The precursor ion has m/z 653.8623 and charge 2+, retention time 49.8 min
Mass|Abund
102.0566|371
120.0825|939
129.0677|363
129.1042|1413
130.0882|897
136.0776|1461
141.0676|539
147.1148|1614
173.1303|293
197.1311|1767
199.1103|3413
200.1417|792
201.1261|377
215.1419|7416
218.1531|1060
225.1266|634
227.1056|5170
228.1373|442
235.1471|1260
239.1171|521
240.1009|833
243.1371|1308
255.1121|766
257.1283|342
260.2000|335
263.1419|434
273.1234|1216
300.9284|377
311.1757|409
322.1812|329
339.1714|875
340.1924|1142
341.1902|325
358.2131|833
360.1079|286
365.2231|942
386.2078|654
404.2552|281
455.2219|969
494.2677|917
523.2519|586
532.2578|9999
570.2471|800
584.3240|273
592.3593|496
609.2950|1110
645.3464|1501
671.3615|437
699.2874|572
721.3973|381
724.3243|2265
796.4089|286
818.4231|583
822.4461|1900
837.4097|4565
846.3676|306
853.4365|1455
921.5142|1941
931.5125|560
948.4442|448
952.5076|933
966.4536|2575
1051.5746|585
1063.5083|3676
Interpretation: GTNIVTEGFQLK
Est. probability: 0.99
Runners-up: none
Modifications: none | Theoretical neutral mass: 1305.6929 Da | Backbone bonds with an ion: 6 of 11 | Protein: Signal peptidase I (lepB, A0AAW9K224) | Location: 105-116 | Residues the ladder does not order: G1-N3, E7-Q10
Fragment assignments:
- immonium E, 102.0566
- immonium F, 120.0825
- y1-H2O, 129.1042
- y1-NH3, 130.0882
- b2-H2O, 141.0676
- y1, 147.1148
- b3-H2O, 255.1121
- y2, 260.2000
- b3, 273.1234
- a4, 358.2131
- b4, 386.2078
- parent-NH3++, 645.3464
- y6, 721.3973
- y7, 822.4461
- y8, 921.5142
Likely interfering peptide: ELPEIDDEFAK (2+), giving y2 218.1531, b2 243.1371, b3 340.1924, y3 365.2231, y4 494.2677, y5 609.2950, y6 724.3243, y7 837.4097, y8 966.4536, y9 1063.5083

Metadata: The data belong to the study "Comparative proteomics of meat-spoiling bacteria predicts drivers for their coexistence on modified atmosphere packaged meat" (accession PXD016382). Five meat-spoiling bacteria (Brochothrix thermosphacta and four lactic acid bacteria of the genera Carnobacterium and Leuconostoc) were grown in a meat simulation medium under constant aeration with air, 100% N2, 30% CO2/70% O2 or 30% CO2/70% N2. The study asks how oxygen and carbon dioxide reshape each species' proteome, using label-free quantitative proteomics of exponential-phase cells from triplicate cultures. Sample details: material: bacterial cells; medium: meat simulation medium; time: exponential growth phase. Digestion enzyme: trypsin. Acquisition details: instrument Q Exactive HF-X, fragmentation HCD.